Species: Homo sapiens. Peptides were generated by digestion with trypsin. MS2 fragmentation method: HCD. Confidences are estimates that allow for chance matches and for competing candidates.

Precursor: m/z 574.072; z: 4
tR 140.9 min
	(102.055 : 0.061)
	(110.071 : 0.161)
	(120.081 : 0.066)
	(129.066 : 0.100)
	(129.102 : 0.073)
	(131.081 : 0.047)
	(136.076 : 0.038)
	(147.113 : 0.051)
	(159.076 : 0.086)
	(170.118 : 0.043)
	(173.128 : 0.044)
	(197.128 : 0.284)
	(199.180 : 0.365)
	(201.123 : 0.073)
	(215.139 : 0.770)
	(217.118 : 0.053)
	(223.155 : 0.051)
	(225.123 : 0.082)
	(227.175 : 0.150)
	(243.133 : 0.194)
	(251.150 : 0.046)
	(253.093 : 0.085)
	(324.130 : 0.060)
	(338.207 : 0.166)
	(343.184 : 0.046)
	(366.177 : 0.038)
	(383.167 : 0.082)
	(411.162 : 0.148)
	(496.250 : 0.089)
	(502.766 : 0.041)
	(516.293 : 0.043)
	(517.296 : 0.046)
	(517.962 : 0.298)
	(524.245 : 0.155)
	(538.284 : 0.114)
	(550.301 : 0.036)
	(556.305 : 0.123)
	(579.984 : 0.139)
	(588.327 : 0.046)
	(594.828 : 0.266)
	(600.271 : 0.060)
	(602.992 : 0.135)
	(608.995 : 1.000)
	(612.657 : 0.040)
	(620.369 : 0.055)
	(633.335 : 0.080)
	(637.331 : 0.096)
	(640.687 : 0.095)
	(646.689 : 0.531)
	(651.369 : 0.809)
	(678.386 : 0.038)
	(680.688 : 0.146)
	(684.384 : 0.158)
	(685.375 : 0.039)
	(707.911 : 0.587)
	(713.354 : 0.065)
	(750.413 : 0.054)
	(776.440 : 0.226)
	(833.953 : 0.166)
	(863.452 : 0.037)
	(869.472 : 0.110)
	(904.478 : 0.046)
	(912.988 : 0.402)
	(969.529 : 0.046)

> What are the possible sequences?
EILLSADHIIIATGGRPRYPT
Estimated probability: 99%
Close rivals: none

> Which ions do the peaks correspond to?
y17+++ 608.995, y12++ 651.369, a2 215.139, y13++ 707.911, y18+++ 646.689, y17++ 912.988, internal IL-CO 199.180, y14+++ 517.962, y11++ 594.828, y14++ 776.440, b2 243.133, y15++ 833.953, b3-H2O 338.207, imm. H 110.071, y19+++ 684.384, internal IL 227.175, internal SADH 411.162, y16+++ 579.984, y15+++ 556.305, y10++ 538.284, y16++ 869.472, internal SA 159.076, internal DH 253.093, b2-H2O 225.123, y5 633.335, internal LS 201.123, a1 102.055, internal ADH 324.130, y2 217.118, internal HI-CO 223.155, internal SA-CO 131.081, internal HI 251.150, y18++ 969.529, y17-NH3++ 904.478, internal LS-CO 173.128, y9++ 502.766, imm. Y 136.076, internal DHI 366.177